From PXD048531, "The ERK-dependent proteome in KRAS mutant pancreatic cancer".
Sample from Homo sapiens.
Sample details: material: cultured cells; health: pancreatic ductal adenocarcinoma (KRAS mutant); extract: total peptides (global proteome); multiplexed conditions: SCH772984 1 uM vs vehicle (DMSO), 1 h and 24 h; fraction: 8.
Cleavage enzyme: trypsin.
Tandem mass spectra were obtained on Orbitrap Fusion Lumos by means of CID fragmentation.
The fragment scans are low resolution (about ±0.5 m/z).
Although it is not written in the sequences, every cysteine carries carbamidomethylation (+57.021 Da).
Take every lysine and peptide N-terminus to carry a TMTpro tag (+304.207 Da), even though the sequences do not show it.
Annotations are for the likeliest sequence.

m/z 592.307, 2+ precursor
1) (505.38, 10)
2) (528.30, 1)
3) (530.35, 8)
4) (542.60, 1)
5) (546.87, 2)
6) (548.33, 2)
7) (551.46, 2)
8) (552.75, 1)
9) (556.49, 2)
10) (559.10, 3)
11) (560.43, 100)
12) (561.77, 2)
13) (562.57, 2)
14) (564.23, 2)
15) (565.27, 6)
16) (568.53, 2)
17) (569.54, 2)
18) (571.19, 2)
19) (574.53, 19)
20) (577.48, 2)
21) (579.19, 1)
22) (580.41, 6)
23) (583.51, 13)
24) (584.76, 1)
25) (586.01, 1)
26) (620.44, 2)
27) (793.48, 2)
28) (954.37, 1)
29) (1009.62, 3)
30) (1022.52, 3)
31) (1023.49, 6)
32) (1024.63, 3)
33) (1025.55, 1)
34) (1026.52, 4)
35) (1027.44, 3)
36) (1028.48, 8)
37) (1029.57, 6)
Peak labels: y4 (505.38), b7 (1009.62), precursor-H2O(2+) (583.51)
Best candidate: SATDLCGR
Confidence in the match: more likely than not
Measured neutral mass: 1182.599 Da